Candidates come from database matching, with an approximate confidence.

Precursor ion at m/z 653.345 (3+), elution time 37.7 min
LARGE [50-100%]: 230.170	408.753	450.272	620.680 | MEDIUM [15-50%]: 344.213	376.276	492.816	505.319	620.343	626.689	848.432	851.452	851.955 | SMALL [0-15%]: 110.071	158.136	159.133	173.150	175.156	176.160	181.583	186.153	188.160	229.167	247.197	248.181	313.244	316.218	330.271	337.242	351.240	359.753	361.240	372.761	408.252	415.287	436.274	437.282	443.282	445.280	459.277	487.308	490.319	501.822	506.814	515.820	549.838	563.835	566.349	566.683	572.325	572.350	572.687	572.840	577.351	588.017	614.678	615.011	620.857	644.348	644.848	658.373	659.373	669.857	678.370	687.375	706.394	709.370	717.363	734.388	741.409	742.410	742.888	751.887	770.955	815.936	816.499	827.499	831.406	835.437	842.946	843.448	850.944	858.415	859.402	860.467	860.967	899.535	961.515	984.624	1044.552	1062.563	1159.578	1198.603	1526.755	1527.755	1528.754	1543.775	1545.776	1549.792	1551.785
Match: [TMT6plex]-NK[TMT6plex]DT[Phospho]INNDEK[TMT6plex] [firm, 99%]
Modified residues: a TMT 6/10/11-plex tag on the N-terminus, a TMT 6/10/11-plex tag on K2, phosphorylation on T4 and a TMT 6/10/11-plex tag on K10; Formula: C71[13C]12H140N18[15N]3O30P; Monoisotopic mass: 1957.0126 Da; Intensity explained: 52%; Bonds covered: 9 of 9; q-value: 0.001; Observed mass: 1957.013 Da
Fragment assignments: 230.170 = whole tag, 316.218 = a1, 344.213 = b1, 351.240 = b2²⁺, 376.276 = y1, 408.753 = b3²⁺, 450.272 = b4-H3PO4²⁺, 487.308 = y2-H2O, 505.319 = y2, 506.814 = b5-H3PO4²⁺, 563.835 = b6-H3PO4²⁺, 620.343 = y3, 620.680 = precursor-H3PO4³⁺, 620.857 = b7-H3PO4²⁺, 678.370 = b8-H3PO4²⁺, 717.363 = y4-NH3, 734.388 = y4, 742.888 = b9-H3PO4²⁺, 816.499 = b3, 831.406 = y5-NH3, 848.432 = y5, 899.535 = b4-H3PO4, 961.515 = y6, 1044.552 = y7-H3PO4, 1159.578 = y8-H3PO4

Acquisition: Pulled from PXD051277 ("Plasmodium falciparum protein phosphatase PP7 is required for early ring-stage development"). Biological source: Plasmodium falciparum 3D7. The study examines the role of the calcium-dependent phosphatase PP7 in asexual blood-stage Plasmodium falciparum using a rapamycin-inducible DiCre gene disruption line. Schizonts from vehicle (DMSO) and rapamycin-treated PP7-HA:loxP parasites (five replicates each) were pooled into one TMT10plex set for phosphoproteomics, so each run mixes both conditions. The sample: strain: 3D7 DiCre PP7-HA:loxP; material: schizonts (saponin-lysed parasite pellet); medium: RPMI 1640 with Albumax II in human erythrocytes; extract: SMOAC phosphopeptide enrichment, basic reversed-phase fractionation; tmt channels: vehicle (DMSO) vs rapamycin-induced PP7 disruption, 5 each; fraction: fraction 4. Proteins were subjected to digestion with trypsin. Fragment spectra were generated by HCD and measured on Orbitrap Eclipse.